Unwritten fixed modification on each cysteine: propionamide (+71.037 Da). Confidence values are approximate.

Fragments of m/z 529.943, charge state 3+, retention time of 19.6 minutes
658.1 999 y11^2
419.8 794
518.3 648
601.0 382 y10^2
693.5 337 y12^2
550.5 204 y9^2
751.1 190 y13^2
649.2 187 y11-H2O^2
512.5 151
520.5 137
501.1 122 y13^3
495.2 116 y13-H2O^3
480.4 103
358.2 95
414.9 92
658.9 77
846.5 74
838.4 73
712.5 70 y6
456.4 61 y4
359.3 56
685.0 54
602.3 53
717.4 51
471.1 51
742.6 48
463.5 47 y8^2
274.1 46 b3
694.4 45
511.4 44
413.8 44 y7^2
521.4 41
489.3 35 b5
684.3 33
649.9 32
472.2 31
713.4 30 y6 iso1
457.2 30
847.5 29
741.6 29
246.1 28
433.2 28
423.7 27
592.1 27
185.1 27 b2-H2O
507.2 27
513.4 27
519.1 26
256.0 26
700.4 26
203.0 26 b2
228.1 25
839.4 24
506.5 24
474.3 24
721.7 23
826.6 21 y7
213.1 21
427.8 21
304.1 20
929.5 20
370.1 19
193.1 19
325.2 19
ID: SN[Deamidated]ANTCVNQKPIVK
Reliability: fairly confident
Modified residues: deamidation on N2; Monoisotopic mass: 1586.8086 Da; Backbone bonds with an ion: 9 of 13; Measured neutral mass: 1586.807 Da

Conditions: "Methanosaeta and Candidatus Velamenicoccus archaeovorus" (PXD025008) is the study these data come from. Sample conditions: run type: fraction series; organism: Methanosaeta and Candidatus Velamenicoccus archaeovorus (enrichment culture); material: cells; medium: methanogenic medium with limonene as carbon source; extract: 10 000 S pellet (10kS cells); fraction: gel slice 02. Protein digestion was performed with trypsin. Which instrument and fragmentation? LTQ Orbitrap Velos and CID. Low-resolution MS/MS; allow 0.5 m/z on fragment masses.